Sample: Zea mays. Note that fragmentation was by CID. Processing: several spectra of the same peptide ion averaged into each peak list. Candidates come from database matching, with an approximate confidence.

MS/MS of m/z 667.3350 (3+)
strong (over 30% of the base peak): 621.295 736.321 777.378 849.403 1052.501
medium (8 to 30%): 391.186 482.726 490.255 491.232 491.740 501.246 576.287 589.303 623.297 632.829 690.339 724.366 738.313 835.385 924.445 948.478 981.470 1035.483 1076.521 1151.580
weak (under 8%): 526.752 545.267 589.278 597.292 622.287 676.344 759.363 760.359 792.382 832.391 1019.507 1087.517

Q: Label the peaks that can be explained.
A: 391.186 = y3 +TDR, 490.255 = y4 +V, 621.295 = y5 +M, 736.321 = y6 +D, 849.403 = y7 +L, 948.478 = y8 +V, 1019.507 = y9 +A, 1076.521 = y10 +G, 589.303 = b5, 777.378 = b7 +ST, 924.445 = b8 +F, 981.470 = b9 +G, 491.232 = b9^2+, 1052.501 = b10 +A, 526.752 = b10^2+, 1151.580 = b11 +V, 576.287 = b11^2+, 632.829 = b12^2+ +L, 690.339 = b13^2+ +D, 501.246 = b4-NH3, 759.363 = b7-H2O, 760.359 = b7-NH3, 482.726 = b9-NH3^2+, 1035.483 = b10-NH3, 491.740 = b9^2+ isotope

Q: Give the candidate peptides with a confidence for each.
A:
1. KFNQASTFGAVLDMVTDR (0.99)

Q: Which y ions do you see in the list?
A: y3, y4, y5, y6, y7, y8, y9 and y10.